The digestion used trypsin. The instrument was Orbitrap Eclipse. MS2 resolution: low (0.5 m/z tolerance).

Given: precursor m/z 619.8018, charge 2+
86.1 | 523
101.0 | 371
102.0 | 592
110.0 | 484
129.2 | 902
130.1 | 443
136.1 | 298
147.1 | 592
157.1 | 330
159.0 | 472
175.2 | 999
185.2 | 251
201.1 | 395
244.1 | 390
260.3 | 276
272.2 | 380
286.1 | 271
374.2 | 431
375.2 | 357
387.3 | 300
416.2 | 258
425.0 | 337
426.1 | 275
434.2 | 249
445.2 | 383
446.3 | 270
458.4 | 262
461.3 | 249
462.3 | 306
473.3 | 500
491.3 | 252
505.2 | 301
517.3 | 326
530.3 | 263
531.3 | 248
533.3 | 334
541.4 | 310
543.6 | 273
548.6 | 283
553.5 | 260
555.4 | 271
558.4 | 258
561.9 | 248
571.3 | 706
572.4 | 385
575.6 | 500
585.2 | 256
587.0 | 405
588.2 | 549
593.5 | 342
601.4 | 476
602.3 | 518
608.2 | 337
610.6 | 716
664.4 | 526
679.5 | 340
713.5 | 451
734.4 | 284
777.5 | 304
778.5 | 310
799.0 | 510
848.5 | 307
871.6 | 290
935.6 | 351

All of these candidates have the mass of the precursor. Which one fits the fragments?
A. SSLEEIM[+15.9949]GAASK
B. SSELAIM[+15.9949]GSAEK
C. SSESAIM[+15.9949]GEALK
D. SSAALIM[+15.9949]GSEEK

SSESAIM[+15.9949]GEALK (C). The number of matched b and y ions is 2 for A, 6 for B, 11 for C and 4 for D.

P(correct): 99%
Peaks accounted for:
mz,ion
86.1,L/I immonium
129.2,y1-H2O
147.1,y1 or a2
175.2,b2
260.3,y2
286.1,b3-H2O
425.0,y8++
434.2,a5
462.3,b5
517.3,y5
610.6,prec-H2O++
664.4,y6
777.5,y7
848.5,y8
935.6,y9